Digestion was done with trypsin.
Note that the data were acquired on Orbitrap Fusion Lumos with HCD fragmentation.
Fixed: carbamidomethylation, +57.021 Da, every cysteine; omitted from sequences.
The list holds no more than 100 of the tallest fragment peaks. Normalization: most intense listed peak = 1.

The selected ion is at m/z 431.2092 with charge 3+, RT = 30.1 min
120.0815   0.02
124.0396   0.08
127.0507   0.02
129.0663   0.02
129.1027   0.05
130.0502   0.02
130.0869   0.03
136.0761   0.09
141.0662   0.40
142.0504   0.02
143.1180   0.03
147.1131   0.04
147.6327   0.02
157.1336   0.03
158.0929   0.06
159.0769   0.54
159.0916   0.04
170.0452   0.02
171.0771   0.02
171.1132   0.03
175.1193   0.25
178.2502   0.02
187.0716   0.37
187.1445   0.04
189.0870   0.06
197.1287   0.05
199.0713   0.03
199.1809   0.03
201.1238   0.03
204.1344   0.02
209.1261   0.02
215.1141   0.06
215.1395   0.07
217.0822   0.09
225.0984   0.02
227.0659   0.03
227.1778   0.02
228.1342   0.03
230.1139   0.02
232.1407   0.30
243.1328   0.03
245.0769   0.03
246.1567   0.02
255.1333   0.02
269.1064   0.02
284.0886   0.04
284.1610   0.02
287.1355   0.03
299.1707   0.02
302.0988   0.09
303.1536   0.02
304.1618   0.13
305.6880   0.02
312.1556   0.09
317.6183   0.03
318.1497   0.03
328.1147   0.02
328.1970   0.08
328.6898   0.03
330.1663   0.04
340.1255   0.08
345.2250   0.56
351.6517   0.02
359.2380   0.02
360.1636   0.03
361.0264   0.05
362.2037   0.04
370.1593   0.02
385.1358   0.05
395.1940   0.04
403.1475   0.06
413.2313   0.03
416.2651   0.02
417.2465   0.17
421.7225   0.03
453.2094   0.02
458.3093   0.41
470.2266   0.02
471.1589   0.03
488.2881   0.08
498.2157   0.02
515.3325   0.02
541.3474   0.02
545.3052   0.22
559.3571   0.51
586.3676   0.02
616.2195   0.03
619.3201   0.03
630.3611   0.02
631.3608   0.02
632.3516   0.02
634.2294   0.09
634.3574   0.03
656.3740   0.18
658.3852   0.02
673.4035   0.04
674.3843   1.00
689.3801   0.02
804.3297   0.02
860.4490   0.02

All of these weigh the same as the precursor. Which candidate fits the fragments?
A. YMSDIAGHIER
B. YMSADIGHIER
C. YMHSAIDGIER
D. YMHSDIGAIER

Select D (YMHSDIGAIER).

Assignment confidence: high
Peak assignments: {"y1": 175.1193, "y2": 304.1618, "y3": 417.2465, "y3^2+": 209.1261, "y4": 488.2881, "y5": 545.3052, "y6": 658.3852, "y8": 860.4490, "b5": 634.2294, "b5^2+": 317.6183, "b7": 804.3297, "y1-NH3": 158.0929, "y2-NH3": 287.1355, "y8-H2O^2+": 421.7225, "b5-H2O": 616.2195, "imm. Y": 136.0761}
Probably mixed in: GEDTLLGR [z=2] - b2 187.0716, y2 232.1407, b3 302.0988, y3 345.2250, b4 403.1475, y4 458.3093, y5 559.3571, y6 674.3843